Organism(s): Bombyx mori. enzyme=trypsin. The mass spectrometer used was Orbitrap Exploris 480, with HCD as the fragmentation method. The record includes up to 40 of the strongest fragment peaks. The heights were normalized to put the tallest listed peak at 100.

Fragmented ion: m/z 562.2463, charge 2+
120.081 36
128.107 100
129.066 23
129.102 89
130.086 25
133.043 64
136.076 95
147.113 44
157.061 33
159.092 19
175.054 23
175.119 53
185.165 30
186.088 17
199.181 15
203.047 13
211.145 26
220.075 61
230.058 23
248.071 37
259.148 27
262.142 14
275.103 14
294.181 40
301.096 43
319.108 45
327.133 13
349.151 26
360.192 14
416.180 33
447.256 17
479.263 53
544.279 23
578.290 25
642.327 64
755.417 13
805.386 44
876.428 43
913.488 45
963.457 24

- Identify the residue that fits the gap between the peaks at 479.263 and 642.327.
  Taking the difference yields 163.064, in agreement with tyrosine (Y), residue mass 163.063.

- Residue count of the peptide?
  Residue count: 9.

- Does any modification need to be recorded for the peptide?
  Yes, the peptide bears carbamidomethylation on C1.

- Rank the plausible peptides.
  C[Carbamidomethyl]SAYYGQFK (confidence 99%)

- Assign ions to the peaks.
  120.081 [Imm-F]; 129.102 [y1-H2O]; 130.086 [y1-NH3]; 133.043 [a1]; 136.076 [Imm-Y]; 147.113 [y1]; 186.088 [internal GQ]; 220.075 [a2]; 230.058 [b2-H2O]; 248.071 [b2]; 294.181 [y2]; 301.096 [b3-H2O]; 319.108 [b3]; 327.133 [internal YY]; 349.151 [internal YGQ]; 479.263 [y4]; 642.327 [y5]; 805.386 [y6]; 876.428 [y7]; 963.457 [y8]

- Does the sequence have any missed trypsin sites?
  No site was missed.

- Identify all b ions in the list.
  b2 and b3.